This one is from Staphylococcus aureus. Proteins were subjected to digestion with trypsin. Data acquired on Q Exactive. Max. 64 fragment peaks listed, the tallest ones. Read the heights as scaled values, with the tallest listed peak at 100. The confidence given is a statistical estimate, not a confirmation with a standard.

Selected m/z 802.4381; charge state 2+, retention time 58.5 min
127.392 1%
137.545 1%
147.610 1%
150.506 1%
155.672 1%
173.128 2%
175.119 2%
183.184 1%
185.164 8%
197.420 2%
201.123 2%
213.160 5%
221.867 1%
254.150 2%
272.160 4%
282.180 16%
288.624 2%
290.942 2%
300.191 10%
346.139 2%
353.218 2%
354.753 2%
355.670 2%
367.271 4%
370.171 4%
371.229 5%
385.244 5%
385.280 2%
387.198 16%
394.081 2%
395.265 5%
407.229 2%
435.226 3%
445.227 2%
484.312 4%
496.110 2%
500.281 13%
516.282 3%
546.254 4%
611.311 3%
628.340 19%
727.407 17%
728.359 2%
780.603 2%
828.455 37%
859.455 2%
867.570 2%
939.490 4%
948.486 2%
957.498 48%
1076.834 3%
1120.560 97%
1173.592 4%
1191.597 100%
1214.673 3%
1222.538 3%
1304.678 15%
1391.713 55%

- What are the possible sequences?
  {"VISIAYETVQLPDR": 0.99}

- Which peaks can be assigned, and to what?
  m/z 173.128: internal-IS-28
m/z 175.119: y1
m/z 185.164: a2
m/z 201.123: internal-IS
m/z 213.160: b2
m/z 254.150: internal-SIA-18
m/z 272.160: internal-SIA
m/z 282.180: b3-18
m/z 300.191: b3
m/z 370.171: y3-17
m/z 385.244: internal-ISIA
m/z 387.198: y3
m/z 395.265: b4-18
m/z 435.226: internal-SIAY
m/z 484.312: b5
m/z 500.281: y4
m/z 611.311: y5-17
m/z 628.340: y5
m/z 727.407: y6
m/z 828.455: y7
m/z 859.455: b8-18
m/z 939.490: y8-18
m/z 957.498: y8
m/z 1120.560: y9
m/z 1173.592: y10-18
m/z 1191.597: y10
m/z 1304.678: y11
m/z 1391.713: y12